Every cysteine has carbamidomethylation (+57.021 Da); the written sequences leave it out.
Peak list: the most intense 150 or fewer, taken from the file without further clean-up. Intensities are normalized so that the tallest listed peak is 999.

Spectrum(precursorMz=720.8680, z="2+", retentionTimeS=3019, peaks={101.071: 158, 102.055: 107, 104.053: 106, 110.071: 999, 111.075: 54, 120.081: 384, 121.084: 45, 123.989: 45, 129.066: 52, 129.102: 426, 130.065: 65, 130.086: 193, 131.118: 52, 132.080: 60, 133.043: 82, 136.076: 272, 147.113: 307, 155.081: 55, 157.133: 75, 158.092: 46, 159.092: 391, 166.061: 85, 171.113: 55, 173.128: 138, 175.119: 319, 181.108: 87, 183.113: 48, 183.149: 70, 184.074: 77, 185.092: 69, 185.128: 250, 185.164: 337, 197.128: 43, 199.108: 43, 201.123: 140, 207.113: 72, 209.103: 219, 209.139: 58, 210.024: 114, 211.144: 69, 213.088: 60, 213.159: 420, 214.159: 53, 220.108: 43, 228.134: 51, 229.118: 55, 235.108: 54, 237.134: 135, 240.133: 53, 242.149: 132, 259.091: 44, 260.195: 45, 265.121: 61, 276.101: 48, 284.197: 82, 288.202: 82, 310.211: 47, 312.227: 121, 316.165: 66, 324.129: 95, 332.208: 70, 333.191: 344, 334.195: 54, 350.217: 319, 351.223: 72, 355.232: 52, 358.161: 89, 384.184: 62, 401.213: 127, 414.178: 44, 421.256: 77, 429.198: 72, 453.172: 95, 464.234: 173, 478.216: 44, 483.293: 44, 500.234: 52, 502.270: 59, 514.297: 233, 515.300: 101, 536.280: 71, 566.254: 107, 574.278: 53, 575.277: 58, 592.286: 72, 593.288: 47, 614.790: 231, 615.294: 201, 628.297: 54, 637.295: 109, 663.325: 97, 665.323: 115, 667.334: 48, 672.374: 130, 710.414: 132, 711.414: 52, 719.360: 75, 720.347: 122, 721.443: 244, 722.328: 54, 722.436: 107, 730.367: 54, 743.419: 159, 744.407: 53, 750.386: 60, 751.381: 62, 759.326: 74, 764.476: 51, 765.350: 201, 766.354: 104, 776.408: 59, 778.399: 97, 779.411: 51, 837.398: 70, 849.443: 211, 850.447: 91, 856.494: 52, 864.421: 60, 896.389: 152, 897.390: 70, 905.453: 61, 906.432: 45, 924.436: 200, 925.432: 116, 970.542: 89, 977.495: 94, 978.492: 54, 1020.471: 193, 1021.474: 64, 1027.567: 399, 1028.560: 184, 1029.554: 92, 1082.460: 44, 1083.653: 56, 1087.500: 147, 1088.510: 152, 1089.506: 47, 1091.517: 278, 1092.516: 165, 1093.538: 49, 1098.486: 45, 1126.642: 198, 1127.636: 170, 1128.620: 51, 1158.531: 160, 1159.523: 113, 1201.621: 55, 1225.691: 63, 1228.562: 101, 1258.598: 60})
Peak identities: 147.113 = y1 +K | 333.191 = y2 +W | 464.234 = y3 +M | 592.286 = y4 +Q | 663.325 = y5 +A | 776.408 = y6 +L | 905.453 = y7 +E | 1020.471 = y8 +D | 1091.517 = y9 +A | 1228.562 = y10 +H | 614.790 = y10++ | 213.159 = b2 +IV | 350.217 = b3 +H | 421.256 = b4 +A | 536.280 = b5 +D | 665.323 = b6 +E | 778.399 = b7 +L | 849.443 = b8 +A | 977.495 = b9 +Q | 129.102 = y1-H2O | 130.086 = y1-NH3 | 316.165 = y2-NH3 | 574.278 = y4-H2O | 332.208 = b3-H2O | 185.164 = a2 | 324.129 = int(HAD) | 358.161 = int(DEL) | 429.198 = int(ADEL) | 453.172 = int(HADE) | 101.071 = immonium Q | 102.055 = immonium E | 104.053 = immonium M | 110.071 = immonium H | 159.092 = immonium W | 111.075 = immonium H iso1 | 334.195 = y2 iso1 | 351.223 = b3 iso1 | 593.288 = y4 iso1 | 615.294 = y10++ iso1 | 850.447 = b8 iso1 | 978.492 = b9 iso1 | 1021.474 = y8 iso1 | 1092.516 = y9 iso1
Leading candidate: IVHADELAQMWK (prob. 99%)
Formula: C65H101N17O18S
Calculated monoisotopic mass: 1439.7231 Da
Share of listed intensity explained: 42%
Backbone bonds with an ion: 10 of 11
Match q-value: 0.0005
From protein: Coiled-coil domain-containing protein 14 (JEQ12_001430, A0A836D8K0)
Location: 84-95
Taxon: Ovis aries
Cleavage: one end was not made by the enzyme

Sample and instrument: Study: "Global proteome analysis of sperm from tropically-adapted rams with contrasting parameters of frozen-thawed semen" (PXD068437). Organism of origin: Ovis aries. Proteins were proteolysed with trypsin. Instrument of acquisition: Q Exactive Plus.